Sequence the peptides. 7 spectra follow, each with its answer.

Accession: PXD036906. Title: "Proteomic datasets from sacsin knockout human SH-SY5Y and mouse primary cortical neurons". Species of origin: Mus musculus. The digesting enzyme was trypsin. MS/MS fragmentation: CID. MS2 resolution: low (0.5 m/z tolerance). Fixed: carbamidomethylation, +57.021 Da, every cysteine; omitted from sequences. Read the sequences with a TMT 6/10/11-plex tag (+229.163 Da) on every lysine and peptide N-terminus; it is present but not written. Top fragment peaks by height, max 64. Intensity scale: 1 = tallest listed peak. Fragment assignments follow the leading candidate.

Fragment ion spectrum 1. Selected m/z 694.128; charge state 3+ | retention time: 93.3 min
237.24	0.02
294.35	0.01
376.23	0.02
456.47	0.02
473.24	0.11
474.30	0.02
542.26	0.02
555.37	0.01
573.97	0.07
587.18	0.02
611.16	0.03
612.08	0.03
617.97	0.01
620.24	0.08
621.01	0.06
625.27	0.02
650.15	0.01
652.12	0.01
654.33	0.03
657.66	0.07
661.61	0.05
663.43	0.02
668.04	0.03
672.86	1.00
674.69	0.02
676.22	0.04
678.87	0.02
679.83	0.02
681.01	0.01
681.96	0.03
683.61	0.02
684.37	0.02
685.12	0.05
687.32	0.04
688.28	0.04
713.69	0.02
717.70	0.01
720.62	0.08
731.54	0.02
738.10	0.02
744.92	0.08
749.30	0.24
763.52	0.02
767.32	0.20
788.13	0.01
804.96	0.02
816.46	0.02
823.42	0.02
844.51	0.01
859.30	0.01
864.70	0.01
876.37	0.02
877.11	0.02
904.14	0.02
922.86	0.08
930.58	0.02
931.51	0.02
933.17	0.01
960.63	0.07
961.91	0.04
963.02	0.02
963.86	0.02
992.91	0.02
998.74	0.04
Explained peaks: 763.52 y11++, 876.37 y13++, 654.33 b4, 823.42 b11++, 749.30 b5-H2O, 767.32 b5 or b10++
Candidate peptides:
  VLLVLPKPTLIIM(ox)R, probability 0.98
Calculated mass: 2079.3623 Da
Backbone bonds with an ion: 4 of 13

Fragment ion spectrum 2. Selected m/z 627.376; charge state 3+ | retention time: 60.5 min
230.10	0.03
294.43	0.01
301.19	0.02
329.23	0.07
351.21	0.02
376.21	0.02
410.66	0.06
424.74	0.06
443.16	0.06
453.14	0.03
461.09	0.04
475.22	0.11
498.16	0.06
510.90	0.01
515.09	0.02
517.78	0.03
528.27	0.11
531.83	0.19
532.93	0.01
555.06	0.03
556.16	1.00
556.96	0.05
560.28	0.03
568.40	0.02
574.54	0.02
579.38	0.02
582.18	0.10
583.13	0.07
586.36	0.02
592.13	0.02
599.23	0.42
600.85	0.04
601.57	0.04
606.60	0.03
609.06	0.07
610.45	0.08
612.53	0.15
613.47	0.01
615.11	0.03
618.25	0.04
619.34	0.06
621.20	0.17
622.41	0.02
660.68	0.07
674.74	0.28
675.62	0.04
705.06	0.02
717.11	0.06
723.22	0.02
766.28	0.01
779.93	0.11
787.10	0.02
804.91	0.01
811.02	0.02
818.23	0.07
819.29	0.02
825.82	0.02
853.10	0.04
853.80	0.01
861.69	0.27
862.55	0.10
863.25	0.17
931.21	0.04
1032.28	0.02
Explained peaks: 717.11 y6, 818.23 y7, 1032.28 y9, 424.74 b4++, 475.22 b5++, 531.83 b6++, 582.18 b7++, 674.74 b9++, 779.93 b11++, 610.45 b8++ or y11-NH3++, 621.20 p-H2O+++, 819.29 y7 isotope
Candidate peptides:
  KGGFTLTGQPIFR, probability 0.99
Calculated mass: 1879.1085 Da
Backbone bonds with an ion: 6 of 12

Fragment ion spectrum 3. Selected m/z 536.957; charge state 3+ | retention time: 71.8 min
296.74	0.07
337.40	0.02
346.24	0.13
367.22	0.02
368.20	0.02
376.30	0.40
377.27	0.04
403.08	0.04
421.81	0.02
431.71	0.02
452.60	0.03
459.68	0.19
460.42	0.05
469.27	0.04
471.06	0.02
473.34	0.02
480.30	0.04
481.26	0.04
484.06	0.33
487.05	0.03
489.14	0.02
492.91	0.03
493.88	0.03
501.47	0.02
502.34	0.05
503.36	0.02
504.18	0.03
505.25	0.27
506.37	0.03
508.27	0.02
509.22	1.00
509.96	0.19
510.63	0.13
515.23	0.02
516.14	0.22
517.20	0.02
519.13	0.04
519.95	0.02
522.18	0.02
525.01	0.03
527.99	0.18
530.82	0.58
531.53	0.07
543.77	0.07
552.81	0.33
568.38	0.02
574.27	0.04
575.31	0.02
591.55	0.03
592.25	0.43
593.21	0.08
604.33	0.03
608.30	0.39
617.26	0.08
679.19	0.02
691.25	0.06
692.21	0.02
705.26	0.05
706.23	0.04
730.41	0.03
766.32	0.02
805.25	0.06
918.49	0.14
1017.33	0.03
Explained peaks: 376.30 y1, 505.25 y2, 592.25 y3, 691.25 y4, 346.24 y4++, 805.25 b5, 918.49 b6, 459.68 b6++, 1017.33 b7, 509.22 b7++, 552.81 b8++, 617.26 b9++, 574.27 y3-H2O, 608.30 b9-H2O++, 519.13 a3, 530.82 p-H2O+++, 377.27 y1 isotope, 506.37 y2 isotope, 575.31 y3-H2O isotope, 593.21 y3 isotope, 692.21 y4 isotope
Candidate peptides:
  AMDEEIVSEK, probability 0.99
Calculated mass: 1607.8482 Da
Backbone bonds with an ion: 5 of 9

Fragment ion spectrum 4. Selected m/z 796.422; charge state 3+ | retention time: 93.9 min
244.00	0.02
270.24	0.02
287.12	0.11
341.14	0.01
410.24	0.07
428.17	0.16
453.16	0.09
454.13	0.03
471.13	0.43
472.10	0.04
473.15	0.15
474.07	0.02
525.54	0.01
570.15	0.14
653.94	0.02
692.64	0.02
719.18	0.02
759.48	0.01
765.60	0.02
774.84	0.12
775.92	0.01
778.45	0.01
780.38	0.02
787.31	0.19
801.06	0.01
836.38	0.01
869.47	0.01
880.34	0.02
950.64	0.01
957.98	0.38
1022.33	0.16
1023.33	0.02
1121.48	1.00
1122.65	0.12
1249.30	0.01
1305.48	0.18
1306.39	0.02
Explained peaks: 473.15 y2, 787.31 y5, 570.15 y8++, 287.12 b1, 880.34 b6, 1121.48 b9, 653.94 b11++, 719.18 b12++, 957.98 b16++, 1022.33 a8, 474.07 y2 isotope, 1122.65 b9 isotope
Candidate peptides:
  GDLYMAGLAQGMYSNLPK, probability 0.90
Calculated mass: 2386.2431 Da
Backbone bonds with an ion: 8 of 17

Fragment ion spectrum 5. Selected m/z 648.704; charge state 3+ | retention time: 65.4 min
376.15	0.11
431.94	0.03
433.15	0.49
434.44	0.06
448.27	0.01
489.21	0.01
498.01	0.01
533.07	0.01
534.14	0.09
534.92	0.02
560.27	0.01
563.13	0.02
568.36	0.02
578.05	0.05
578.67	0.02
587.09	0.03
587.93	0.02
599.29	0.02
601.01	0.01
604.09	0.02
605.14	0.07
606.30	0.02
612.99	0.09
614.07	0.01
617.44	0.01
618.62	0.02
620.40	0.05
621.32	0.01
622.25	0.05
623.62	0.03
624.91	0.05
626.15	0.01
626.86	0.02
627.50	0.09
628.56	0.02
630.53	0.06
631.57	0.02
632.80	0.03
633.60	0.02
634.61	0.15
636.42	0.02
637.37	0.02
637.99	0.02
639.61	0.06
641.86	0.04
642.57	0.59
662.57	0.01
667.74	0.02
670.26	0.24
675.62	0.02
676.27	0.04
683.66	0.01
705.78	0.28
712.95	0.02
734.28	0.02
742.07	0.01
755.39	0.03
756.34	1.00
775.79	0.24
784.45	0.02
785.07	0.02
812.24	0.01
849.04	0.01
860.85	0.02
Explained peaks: 376.15 y1, 433.15 y2, 534.14 y3, 605.14 y4, 676.27 y5, 634.61 b11++, 670.26 b12++, 705.78 b13++, 756.34 b14++, 775.79 b15-H2O++, 642.57 p-H2O+++, 606.30 y4 isotope
Candidate peptides:
  AMPSNSPVAALAATGK, probability 0.90
Calculated mass: 1943.0916 Da
Backbone bonds with an ion: 5 of 15

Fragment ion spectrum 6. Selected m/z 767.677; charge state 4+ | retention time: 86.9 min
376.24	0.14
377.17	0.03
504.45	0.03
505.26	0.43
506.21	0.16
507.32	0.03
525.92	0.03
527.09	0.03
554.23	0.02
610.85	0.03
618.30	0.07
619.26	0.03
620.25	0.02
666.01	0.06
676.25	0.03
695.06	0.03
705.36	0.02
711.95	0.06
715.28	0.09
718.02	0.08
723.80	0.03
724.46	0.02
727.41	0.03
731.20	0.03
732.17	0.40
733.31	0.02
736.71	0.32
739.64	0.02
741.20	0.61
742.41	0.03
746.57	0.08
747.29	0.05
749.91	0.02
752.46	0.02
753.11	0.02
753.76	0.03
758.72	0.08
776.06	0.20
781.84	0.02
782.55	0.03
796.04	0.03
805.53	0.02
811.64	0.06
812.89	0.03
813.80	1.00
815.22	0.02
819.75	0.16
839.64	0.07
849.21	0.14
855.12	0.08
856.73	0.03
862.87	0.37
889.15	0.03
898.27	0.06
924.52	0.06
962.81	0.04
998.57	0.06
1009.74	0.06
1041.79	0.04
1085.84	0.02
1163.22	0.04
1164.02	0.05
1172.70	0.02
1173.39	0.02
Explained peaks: 839.64 y14++, 889.15 y15++, 924.52 y16++, 1009.74 y18++, 1041.79 b18++
Candidate peptides:
  YNLTGSNAGLAVSLQLLHGDIEQIRR, probability 0.90
Calculated mass: 3066.6777 Da
Backbone bonds with an ion: 5 of 25

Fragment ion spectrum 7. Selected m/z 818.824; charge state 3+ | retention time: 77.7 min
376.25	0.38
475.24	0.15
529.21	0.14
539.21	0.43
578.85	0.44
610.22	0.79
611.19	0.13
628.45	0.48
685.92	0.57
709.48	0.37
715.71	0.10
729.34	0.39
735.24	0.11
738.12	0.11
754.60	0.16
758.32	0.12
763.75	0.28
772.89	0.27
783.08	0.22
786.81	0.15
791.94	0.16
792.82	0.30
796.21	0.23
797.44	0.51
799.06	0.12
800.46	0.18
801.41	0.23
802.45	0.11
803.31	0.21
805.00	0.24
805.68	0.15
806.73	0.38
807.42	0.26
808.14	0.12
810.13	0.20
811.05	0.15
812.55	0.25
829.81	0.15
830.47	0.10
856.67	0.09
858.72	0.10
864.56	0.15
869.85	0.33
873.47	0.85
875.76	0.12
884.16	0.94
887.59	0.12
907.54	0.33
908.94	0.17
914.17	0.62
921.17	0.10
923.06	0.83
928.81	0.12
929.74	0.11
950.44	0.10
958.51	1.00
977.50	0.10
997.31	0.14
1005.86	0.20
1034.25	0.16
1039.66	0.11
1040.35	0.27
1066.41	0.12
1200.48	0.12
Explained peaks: 376.25 y1, 539.21 y2, 610.22 y3, 709.48 y4, 796.21 y5, 997.31 y7, 797.44 b3, 529.21 b5++, 578.85 b6++, 628.45 b7++, 685.92 b8++, 729.34 b9++, 772.89 b10++, 873.47 b12++, 923.06 b13++, 958.51 b14++, 864.56 b12-H2O++, 914.17 b13-H2O++, 829.81 b11++ or y13++, 611.19 y3 isotope
Candidate peptides:
  KPLFIVVDSSNSVAYK, probability 0.99
Calculated mass: 2453.4502 Da
Backbone bonds with an ion: 12 of 15